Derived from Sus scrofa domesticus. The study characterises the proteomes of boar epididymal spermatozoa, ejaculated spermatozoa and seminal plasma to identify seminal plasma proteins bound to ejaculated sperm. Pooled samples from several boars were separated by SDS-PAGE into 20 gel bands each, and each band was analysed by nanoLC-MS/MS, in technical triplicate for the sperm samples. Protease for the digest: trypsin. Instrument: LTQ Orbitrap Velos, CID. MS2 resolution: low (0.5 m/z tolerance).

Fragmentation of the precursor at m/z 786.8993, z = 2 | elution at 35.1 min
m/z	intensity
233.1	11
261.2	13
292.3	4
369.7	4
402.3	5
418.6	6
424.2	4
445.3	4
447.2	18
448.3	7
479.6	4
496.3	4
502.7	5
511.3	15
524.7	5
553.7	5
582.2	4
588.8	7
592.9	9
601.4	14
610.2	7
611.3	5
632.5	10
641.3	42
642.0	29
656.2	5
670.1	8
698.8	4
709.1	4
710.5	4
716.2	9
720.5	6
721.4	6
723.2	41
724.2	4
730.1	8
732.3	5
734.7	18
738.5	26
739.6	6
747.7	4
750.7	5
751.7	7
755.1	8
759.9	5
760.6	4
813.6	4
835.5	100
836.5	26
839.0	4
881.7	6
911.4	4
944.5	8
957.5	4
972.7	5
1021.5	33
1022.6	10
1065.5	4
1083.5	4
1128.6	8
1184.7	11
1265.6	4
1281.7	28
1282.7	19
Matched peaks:
mz,ion
445.3,y4+
601.4,y5+
369.7,y6++
835.5,y7+
1021.5,y8+
511.3,y8++
1184.7,y9+
592.9,y9++
1281.7,y10+
641.3,y10++
723.2,y11++
292.3,b2+
972.7,b7+
1128.6,b8+
734.7,b11++
632.5,y10-H2O++
710.5,a5+
944.5,a7+
738.5,y6+ or b5+
836.5,y7+ iso1
1022.6,y8+ iso1
1282.7,y10+ iso1
Candidates, best first: {"KYPYWPHRPIES": "confident"}
Mods: none; Molecular formula: C76H105N19O18; Theoretical neutral mass: 1571.7885 Da; Explained intensity: 62%; Neutral mass: 1571.784 Da; Order not fixed by the main ion series: P9-E11